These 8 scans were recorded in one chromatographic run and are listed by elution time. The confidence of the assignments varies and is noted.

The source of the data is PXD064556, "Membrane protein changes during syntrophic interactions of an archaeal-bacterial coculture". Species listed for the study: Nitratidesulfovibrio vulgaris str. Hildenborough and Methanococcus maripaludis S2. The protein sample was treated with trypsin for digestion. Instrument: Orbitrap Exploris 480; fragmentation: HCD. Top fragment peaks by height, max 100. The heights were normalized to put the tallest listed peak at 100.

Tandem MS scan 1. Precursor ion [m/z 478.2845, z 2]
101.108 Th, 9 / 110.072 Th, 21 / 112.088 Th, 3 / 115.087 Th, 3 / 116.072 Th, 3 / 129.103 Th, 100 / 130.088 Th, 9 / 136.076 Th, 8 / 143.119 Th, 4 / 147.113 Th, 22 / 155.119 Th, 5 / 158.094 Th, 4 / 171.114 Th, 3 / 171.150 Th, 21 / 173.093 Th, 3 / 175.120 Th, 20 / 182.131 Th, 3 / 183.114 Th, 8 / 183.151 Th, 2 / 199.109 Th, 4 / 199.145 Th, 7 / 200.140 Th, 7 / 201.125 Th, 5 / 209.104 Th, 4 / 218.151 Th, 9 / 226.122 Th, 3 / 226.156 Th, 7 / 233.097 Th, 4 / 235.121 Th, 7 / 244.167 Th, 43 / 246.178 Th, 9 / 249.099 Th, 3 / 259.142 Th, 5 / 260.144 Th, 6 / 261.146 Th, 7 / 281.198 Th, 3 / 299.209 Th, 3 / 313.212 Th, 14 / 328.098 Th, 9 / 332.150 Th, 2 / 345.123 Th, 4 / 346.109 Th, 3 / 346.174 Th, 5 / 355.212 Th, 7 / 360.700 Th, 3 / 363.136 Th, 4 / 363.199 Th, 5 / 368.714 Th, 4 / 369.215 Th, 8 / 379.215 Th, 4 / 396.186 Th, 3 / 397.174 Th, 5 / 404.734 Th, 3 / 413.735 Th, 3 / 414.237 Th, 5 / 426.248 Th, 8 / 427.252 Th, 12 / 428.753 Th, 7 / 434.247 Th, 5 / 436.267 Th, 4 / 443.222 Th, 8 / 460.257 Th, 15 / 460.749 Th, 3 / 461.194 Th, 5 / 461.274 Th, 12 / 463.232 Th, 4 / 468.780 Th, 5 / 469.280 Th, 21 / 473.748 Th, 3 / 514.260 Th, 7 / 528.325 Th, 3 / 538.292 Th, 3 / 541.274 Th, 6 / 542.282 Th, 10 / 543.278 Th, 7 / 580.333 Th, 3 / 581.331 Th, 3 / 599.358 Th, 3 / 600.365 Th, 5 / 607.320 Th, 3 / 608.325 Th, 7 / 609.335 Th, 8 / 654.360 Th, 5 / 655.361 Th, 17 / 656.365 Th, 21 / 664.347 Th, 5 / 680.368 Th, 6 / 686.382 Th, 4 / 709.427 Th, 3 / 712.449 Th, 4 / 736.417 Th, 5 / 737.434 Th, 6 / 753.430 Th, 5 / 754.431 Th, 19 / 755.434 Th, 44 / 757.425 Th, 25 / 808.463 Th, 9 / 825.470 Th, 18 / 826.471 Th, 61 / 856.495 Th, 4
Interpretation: VVANEKAPK
Confidence: 0.65
Not ruled out: another sequence or form (0.35)
Peak annotations:
147.11 y1
244.17 y2
686.38 y6
757.43 y7
379.22 y7^2+
856.50 y8
428.75 y8^2+
199.15 b2
129.10 y1-18
130.09 y1-17
226.16 y2-18
171.15 a2
469.28 prec-18^2+
101.11 imm K
Likely also present: KAVIDAHAK, 2+, precursor 476.78. Ions: b2 200.14, y2 218.15, b3 299.21, y3 355.21, y4 426.25, y5 541.27, y6 654.36, y7 753.43

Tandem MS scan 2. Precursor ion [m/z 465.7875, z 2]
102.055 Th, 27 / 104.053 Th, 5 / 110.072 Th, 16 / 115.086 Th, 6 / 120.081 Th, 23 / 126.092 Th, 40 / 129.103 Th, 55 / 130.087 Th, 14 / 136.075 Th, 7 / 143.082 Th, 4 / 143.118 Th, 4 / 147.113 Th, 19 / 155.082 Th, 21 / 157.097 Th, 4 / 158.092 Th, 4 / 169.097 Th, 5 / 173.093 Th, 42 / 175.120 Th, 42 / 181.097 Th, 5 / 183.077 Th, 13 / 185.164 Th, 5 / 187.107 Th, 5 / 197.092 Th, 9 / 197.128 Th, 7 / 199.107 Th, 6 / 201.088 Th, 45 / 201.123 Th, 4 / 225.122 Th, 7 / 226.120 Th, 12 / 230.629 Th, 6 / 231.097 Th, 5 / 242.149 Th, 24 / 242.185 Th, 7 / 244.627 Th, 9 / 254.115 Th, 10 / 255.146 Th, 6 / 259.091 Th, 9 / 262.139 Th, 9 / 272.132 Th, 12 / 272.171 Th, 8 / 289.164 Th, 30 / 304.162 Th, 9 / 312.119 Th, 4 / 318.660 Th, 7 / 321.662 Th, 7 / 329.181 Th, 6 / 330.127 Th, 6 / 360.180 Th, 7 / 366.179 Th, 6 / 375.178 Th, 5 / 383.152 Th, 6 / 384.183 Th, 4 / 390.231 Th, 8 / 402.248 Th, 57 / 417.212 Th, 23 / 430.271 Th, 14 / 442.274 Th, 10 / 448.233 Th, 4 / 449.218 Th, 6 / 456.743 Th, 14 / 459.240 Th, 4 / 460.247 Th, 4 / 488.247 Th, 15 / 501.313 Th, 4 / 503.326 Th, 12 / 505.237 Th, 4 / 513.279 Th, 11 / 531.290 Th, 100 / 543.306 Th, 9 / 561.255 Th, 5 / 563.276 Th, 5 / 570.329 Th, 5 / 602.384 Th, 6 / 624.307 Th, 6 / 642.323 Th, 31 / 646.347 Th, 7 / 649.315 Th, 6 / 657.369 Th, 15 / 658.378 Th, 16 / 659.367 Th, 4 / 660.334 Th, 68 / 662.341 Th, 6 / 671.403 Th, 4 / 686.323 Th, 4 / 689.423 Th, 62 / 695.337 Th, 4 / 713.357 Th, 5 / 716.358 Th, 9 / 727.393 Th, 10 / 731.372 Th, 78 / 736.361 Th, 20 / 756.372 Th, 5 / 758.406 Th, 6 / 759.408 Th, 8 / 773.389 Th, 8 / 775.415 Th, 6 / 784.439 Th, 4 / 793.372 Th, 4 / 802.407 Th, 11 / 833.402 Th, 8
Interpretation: AK[+42.0106]SVLKDK
Confidence: 0.90
Not ruled out: none found
Peak annotations:
147.11 y1
262.14 y2
390.23 y3
503.33 y4
602.38 y5
689.42 y6
430.27 y7^2+
242.15 b2
329.18 b3
129.10 y1-18
130.09 y1-17
671.40 y6-18
225.12 b2-17
126.09 imm K(ac)-17
143.12 imm K(ac)
Likely also present: EAAEEINR, 2+, precursor 466.23. Ions: y1 175.12, b2 201.09, y2 289.16, y3 402.25, y4 531.29, y5 660.33, y6 731.37, y7 802.41

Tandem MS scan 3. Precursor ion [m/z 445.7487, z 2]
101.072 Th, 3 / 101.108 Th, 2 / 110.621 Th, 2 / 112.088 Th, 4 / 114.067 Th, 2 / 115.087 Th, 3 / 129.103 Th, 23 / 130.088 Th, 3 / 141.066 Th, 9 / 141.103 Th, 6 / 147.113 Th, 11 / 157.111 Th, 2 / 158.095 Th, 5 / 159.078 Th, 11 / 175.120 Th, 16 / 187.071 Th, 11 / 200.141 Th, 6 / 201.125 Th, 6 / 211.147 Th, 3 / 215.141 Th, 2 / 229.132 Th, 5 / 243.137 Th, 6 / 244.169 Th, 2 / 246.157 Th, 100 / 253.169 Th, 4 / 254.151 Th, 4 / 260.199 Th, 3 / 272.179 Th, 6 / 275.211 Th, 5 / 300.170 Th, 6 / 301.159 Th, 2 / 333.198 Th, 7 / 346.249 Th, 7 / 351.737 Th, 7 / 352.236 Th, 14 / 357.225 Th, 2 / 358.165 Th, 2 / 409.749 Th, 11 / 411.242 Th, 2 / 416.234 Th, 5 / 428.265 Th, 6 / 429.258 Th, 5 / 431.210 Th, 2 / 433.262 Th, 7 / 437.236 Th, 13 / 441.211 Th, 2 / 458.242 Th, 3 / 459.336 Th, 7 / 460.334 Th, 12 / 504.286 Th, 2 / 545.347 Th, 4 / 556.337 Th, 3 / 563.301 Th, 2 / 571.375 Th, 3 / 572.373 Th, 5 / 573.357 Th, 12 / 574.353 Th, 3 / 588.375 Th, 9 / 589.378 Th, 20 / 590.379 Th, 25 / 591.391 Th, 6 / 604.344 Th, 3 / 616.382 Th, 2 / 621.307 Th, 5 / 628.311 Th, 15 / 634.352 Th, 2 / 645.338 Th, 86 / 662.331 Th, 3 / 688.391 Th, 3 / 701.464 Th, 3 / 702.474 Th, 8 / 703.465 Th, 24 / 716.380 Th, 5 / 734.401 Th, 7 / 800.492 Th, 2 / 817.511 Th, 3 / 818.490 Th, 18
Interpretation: RLYPDAR
Confidence: 0.25
Not ruled out: another sequence or form (0.75)
Peak annotations:
175.12 y1
246.16 y2
458.24 y4
621.31 y5
734.40 y6
433.26 b3
645.34 b5
716.38 b6
157.11 y1-18
158.10 y1-17
229.13 y2-17
441.21 y4-17
253.17 b2-17
416.23 b3-17
628.31 b5-17
437.24 prec-17^2+
159.08 int DA-28
187.07 int DA
112.09 imm R-17

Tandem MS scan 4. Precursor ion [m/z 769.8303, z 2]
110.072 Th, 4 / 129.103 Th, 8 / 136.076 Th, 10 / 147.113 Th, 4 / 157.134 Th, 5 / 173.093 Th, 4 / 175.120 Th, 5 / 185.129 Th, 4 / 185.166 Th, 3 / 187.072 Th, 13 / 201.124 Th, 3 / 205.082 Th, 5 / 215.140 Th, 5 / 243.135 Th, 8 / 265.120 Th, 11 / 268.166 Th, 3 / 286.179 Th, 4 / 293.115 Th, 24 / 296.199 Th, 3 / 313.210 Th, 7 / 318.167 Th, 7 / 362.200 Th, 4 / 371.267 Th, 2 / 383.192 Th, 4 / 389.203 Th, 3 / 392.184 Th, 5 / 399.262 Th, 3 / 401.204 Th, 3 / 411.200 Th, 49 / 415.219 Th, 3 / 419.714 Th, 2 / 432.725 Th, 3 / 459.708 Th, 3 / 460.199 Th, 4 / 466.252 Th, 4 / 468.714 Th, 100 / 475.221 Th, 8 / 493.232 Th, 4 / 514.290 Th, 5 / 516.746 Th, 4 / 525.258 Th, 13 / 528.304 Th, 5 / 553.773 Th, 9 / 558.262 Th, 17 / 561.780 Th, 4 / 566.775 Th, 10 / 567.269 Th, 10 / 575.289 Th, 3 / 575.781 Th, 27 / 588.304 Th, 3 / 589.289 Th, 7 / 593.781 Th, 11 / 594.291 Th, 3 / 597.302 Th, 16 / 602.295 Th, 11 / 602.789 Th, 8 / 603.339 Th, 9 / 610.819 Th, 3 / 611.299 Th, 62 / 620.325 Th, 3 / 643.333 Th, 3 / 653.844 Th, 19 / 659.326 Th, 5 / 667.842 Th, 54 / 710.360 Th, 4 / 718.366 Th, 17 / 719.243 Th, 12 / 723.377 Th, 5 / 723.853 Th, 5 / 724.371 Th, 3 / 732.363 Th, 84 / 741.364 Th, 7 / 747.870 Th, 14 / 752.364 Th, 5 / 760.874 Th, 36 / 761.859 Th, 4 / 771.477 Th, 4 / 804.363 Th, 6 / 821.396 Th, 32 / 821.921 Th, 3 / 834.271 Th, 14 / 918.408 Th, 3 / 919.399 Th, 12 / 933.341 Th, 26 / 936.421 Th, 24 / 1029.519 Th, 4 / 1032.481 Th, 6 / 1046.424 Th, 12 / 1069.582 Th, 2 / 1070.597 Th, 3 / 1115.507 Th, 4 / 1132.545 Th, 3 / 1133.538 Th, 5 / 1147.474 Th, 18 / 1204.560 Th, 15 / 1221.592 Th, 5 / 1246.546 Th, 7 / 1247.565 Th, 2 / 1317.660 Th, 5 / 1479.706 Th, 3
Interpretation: no peptide assigned
Several fragments fit a peptide of similar m/z: RRETYDDLTALEG, 2+, precursor 769.88. Ions: y2 205.08, b2 313.21, y3 318.17, y4 389.20, y6 603.34, y7 718.37, b7 936.42, b10 1221.59

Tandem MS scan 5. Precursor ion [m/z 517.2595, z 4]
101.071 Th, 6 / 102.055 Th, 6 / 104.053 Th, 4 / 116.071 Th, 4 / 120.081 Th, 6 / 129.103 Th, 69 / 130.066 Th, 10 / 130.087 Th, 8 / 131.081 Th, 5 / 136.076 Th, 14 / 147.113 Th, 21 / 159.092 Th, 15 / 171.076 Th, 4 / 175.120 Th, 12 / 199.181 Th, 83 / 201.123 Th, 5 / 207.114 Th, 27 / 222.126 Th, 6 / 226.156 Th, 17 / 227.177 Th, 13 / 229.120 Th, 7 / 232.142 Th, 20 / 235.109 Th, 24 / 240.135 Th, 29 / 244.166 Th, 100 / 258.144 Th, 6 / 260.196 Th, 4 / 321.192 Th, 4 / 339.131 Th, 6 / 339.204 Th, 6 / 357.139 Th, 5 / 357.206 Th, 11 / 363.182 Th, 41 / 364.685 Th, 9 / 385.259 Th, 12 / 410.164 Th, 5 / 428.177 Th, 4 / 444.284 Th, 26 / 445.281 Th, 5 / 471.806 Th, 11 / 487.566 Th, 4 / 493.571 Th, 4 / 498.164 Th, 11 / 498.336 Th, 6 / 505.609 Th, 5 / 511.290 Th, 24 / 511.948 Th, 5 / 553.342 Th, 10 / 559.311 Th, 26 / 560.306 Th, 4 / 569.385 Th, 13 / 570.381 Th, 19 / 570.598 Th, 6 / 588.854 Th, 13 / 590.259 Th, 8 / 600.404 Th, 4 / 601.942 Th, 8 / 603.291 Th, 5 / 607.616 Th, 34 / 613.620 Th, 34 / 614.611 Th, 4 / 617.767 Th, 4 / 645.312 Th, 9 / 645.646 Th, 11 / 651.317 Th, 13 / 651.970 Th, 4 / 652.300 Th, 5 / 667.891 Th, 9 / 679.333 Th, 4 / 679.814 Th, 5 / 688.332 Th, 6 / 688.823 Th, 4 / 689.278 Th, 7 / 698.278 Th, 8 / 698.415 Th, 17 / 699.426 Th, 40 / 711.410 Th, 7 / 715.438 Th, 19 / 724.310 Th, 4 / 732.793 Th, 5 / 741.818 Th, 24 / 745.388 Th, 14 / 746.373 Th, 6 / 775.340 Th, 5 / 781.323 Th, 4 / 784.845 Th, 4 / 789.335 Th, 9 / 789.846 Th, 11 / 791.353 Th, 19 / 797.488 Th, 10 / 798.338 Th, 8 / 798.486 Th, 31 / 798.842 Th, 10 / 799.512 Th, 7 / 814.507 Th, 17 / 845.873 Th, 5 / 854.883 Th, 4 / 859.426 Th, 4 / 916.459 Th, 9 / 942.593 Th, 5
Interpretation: no reliable match

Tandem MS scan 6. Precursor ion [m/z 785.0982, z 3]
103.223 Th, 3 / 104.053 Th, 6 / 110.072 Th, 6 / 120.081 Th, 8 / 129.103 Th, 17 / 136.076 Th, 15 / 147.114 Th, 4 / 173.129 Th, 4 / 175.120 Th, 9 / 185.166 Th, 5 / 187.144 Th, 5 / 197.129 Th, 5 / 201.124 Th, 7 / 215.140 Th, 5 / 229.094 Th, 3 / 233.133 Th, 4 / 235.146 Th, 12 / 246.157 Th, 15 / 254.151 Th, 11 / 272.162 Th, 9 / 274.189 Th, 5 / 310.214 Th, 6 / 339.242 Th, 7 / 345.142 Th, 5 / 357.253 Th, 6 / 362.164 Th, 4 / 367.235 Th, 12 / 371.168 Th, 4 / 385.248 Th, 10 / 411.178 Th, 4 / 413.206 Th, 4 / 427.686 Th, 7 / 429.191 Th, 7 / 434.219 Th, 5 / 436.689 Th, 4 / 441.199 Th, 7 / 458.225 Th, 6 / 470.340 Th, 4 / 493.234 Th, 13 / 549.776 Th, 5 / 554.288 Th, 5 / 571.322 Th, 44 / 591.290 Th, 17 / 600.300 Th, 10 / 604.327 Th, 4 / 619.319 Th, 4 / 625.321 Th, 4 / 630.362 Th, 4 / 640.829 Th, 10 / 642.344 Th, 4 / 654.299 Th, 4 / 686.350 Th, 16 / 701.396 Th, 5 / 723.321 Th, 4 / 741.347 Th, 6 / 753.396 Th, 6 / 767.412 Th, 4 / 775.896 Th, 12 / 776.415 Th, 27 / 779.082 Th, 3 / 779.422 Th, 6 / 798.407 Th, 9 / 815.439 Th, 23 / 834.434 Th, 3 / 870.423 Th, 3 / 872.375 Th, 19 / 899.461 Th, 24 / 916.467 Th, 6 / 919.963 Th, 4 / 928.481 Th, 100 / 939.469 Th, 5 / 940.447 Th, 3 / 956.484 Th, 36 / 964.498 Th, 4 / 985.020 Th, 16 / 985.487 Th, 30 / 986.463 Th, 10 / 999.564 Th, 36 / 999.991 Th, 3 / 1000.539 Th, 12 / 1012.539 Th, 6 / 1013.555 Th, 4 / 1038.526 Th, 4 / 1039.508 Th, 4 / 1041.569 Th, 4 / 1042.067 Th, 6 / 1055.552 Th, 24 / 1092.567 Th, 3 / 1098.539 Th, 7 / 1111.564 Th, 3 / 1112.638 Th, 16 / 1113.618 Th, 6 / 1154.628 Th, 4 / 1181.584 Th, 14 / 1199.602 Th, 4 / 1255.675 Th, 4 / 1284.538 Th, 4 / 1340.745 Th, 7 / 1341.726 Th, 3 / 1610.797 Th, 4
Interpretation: LGTIIPEGIMLRDEAGNLVDAR
Confidence: 0.90
Not ruled out: none found
Peak annotations:
175.12 y1
246.16 y2
815.44 y8
928.48 y17^2+
985.02 y18^2+
1041.57 y19^2+
272.16 b3
385.25 b4
798.41 y8-17
919.96 y17-17^2+
254.15 b3-18
367.24 b4-18
357.25 a4
779.08 prec-18^3+
779.42 prec-17^3+
104.05 imm M
1042.07 y19^2+ iso1
Likely also present: HYQPQSMLLTVVGNVDPAEVR, 3+, precursor 785.07. Ions: y2 274.19, b3 429.19, y5 571.32, y6 686.35, b7 872.38, y8 899.46, y9 956.48, y10 1055.55, y11 1154.63, b10 1199.60, y12 1255.68

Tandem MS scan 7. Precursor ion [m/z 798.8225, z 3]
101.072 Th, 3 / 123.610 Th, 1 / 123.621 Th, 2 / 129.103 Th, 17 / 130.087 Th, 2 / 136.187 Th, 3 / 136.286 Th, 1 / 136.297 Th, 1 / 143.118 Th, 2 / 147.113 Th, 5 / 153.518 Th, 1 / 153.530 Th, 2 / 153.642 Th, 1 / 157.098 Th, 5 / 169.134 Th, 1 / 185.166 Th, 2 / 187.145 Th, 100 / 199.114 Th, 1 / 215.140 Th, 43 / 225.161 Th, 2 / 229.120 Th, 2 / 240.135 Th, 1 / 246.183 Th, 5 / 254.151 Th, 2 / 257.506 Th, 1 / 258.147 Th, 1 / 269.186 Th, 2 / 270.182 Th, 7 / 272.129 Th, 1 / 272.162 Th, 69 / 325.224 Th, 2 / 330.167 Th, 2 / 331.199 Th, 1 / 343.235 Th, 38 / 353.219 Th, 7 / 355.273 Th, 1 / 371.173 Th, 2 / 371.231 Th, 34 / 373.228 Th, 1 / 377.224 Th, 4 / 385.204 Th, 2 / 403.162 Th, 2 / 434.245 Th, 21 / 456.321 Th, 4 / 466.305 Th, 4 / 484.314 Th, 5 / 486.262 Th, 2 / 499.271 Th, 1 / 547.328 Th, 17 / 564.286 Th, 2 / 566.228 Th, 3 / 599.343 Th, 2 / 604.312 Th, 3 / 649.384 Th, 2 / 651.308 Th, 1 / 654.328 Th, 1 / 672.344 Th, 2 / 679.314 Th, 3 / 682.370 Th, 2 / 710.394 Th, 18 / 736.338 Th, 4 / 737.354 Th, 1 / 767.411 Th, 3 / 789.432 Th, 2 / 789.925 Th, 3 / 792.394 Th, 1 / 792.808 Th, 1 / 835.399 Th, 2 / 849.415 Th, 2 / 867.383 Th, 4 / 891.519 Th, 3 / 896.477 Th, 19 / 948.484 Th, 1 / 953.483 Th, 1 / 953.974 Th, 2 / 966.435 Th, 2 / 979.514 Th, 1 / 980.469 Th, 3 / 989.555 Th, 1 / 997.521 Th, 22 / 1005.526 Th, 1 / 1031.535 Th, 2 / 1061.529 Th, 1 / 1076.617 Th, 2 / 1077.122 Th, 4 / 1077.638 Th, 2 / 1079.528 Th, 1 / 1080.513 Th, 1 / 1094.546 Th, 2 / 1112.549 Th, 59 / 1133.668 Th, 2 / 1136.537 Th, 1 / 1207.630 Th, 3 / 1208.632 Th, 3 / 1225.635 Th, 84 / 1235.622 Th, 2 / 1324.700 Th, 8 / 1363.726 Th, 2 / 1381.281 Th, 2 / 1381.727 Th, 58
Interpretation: unknown
Several fragments fit a peptide of similar m/z: TLGVIDTWYLGMVK, 2+, precursor 798.43. Ions: y1 147.11, b2 215.14, y2 246.18, b3 272.16, b4 371.23, y3 377.22, y4 434.25, b5 484.31, y5 547.33, b6 599.34, y6 710.39, y8 997.52, y9 1112.55, y10 1225.64, y11 1324.70, y12 1381.73

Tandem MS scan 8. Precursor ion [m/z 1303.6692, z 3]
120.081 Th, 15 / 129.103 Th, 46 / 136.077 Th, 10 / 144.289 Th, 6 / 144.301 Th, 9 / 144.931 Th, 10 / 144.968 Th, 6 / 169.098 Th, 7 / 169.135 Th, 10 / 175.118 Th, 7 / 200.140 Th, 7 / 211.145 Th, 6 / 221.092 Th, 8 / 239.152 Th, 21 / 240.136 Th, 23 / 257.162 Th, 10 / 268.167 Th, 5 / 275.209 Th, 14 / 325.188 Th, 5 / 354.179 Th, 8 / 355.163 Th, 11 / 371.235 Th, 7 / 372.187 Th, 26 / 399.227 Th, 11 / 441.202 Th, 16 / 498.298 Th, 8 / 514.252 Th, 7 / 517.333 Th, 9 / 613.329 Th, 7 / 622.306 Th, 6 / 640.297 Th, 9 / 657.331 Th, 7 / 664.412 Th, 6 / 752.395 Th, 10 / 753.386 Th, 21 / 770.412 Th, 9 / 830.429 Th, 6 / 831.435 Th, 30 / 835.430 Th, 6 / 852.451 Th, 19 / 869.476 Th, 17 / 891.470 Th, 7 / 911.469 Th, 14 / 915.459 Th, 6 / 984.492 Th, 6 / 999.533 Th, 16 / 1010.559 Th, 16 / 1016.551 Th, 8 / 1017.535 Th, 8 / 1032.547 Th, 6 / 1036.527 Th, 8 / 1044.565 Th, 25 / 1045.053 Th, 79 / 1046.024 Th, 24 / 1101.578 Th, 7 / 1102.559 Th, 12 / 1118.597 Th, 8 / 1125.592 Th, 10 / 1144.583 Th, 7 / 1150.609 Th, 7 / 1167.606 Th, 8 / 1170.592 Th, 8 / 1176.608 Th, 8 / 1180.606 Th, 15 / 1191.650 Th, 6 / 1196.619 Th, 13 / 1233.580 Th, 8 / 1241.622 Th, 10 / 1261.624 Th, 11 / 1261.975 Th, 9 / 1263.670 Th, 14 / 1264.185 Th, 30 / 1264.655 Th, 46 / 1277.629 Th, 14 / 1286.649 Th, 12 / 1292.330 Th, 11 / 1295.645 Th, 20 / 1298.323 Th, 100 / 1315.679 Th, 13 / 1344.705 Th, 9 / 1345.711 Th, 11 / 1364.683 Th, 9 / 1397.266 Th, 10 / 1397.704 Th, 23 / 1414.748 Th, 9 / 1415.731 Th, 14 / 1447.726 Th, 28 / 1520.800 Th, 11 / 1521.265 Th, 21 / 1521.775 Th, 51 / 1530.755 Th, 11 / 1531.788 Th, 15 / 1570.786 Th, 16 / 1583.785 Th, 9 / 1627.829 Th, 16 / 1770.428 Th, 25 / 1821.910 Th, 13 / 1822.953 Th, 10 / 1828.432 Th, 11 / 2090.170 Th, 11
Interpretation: QKDPSTLVFTYTPVEDPAVYKDAFADFQAFLEKK
Confidence: 0.90
Not ruled out: none found
Peak annotations:
275.21 y2
517.33 y4
664.41 y5
1010.56 y8
1125.59 y9
1196.62 y10
1414.75 y12
1044.57 y18^2+
1264.66 y22^2+
257.16 b2
372.19 b3
657.33 b6
770.41 b7
869.48 b8
1016.55 b9
1821.91 b16
911.47 b16^2+
1045.05 b19^2+
129.10 y1-18
1397.70 y12-17
239.15 b2-18
240.14 b2-17
354.18 b3-18
355.16 b3-17
640.30 b6-17
752.40 b7-18
753.39 b7-17
852.45 b8-17
999.53 b9-17
1364.68 b12-17
1036.53 b19-17^2+
268.17 int PAV
399.23 int PSTL
441.20 int PVED
498.30 int PSTLV
120.08 imm F
136.08 imm Y